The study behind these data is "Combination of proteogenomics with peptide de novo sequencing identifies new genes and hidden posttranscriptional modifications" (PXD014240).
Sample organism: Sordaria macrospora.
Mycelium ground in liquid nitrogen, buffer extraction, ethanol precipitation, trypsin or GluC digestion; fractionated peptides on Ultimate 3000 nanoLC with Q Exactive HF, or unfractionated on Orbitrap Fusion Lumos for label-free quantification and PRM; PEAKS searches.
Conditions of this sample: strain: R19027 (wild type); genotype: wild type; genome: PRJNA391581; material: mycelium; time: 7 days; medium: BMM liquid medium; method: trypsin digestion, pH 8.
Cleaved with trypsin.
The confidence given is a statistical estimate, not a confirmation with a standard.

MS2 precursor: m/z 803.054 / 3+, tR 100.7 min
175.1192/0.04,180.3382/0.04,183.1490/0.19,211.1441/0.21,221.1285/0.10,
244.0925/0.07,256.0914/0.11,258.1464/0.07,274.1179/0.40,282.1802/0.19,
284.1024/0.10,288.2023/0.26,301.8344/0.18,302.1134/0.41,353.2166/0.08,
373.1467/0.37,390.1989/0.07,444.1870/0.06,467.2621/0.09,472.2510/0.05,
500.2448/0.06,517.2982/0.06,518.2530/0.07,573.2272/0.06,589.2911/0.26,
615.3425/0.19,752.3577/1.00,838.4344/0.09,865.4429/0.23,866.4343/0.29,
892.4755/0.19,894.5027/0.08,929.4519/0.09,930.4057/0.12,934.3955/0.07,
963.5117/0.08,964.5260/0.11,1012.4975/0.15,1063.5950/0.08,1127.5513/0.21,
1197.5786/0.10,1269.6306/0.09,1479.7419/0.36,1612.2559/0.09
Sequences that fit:
1. DWAAENGLAPLAAN[Deamidated]FIYAQNEK: likely, 80%
2. DWAAEN[Deamidated]GLAPLAANFIYAQNEK: long shot, 15%
These differ only in where the modification sits.
Taxon: Sordaria macrospora
Precursor neutral mass: 2406.140 Da
Peak annotations, assuming the first:
m/z 390.1989: y_3
m/z 518.2530: y_4
m/z 589.2911: y_5
m/z 752.3577: y_6
m/z 865.4429: y_7
m/z 1012.4975: y_8
m/z 1127.5513: y_9
m/z 1269.6306: y_11
m/z 1479.7419: y_13
m/z 302.1134: b_2
m/z 373.1467: b_3
m/z 444.1870: b_4
m/z 573.2272: b_5
m/z 258.1464: y_2-H2O
m/z 500.2448: y_4-H2O
m/z 284.1024: b_2-H2O
m/z 274.1179: a_2
m/z 183.1490: PL-CO internal
m/z 211.1441: PL internal
m/z 244.0925: EN internal
m/z 282.1802: LAP internal
m/z 353.2166: APLA internal